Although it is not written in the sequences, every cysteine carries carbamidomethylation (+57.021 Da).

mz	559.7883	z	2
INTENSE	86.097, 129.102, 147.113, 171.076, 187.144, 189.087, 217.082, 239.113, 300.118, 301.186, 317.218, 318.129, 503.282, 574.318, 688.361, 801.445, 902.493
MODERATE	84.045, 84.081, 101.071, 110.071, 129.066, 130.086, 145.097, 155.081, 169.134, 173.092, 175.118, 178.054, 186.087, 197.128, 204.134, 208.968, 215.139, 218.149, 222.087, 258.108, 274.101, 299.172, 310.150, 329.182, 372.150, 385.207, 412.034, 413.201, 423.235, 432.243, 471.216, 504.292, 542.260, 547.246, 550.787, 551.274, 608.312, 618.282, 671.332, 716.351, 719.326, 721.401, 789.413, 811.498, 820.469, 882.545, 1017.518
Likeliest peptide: TDTLNAADVAK [0.99]
Theoretical neutral mass: 1117.5615 Da
Bond coverage: 10 of 10
From protein: Protein-export membrane protein SecF (secF, A0A9R0UAL1)
Protein positions: 124-134
Species: Amycolatopsis mediterranei
Order not shown by the fragments: none
Assignments: K-NH3 immonium 84.08, L/I immonium 86.10, y1-H2O 129.10, y1-NH3 130.09, y1 147.11, int(NA) 186.09, int(TL-CO) 187.14, a2 189.09, int(TL-H2O) 197.13, int(TL) 215.14, b2 217.08, y2 218.15, int(AAD) 258.11, int(LNA) 299.17, b3-H2O 300.12, y3 317.22, b3 318.13, int(TLN) 329.18, int(NAAD) 372.15, b4-H2O 413.20, y4 432.24, y5 503.28, parent-H2O++ 550.79, parent-NH3++ 551.27, y6 574.32, y7-NH3 671.33, y7 688.36, y8 801.45, y9 902.49, y10 1017.52

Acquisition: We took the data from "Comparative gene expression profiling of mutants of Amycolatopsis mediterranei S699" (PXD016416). Taxonomy: Amycolatopsis mediterranei S699. Conditions of this sample: material: cells. The protease here was trypsin. Instrument used: Q Exactive.